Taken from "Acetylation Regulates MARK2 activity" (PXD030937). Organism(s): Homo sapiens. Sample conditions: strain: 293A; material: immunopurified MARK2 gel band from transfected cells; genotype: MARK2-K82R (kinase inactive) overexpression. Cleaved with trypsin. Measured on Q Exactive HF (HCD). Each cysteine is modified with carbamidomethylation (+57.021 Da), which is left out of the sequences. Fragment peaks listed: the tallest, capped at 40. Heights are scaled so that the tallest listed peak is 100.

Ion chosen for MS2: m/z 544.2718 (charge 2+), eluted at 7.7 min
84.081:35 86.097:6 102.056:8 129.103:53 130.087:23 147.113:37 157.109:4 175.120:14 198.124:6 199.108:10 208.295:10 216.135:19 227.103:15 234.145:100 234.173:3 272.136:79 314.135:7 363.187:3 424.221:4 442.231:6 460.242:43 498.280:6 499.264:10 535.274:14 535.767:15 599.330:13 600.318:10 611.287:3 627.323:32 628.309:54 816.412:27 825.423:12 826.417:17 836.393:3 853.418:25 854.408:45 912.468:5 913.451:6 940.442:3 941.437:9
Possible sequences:
1) RN[+0.9840]LNEPESK [confident]
Elemental formula: C44H74N14O18
Theoretical neutral mass: 1086.5306 Da
Backbone bonds with an ion: 6 of 8
Species: Homo sapiens
Order not fixed by the main ion series: R1-N2, L3-N4
Matched peaks: immonium K-NH3 84.08, immonium L/I 86.10, immonium E 102.06, y1-H2O 129.10, y1-NH3 130.09, y1 147.11, int. EP-CO 199.11, y2-H2O 216.14, int. EP 227.10, y2 234.15, b2 272.14, int. PES 314.14, y3 363.19, y4-H2O 442.23, y4 460.24, b4 499.26, parent-H2O++ 535.27, parent-NH3++ 535.77, b5-NH3 611.29, b5 628.31, y7 816.41, b7-H2O 836.39, b7 854.41, b8 941.44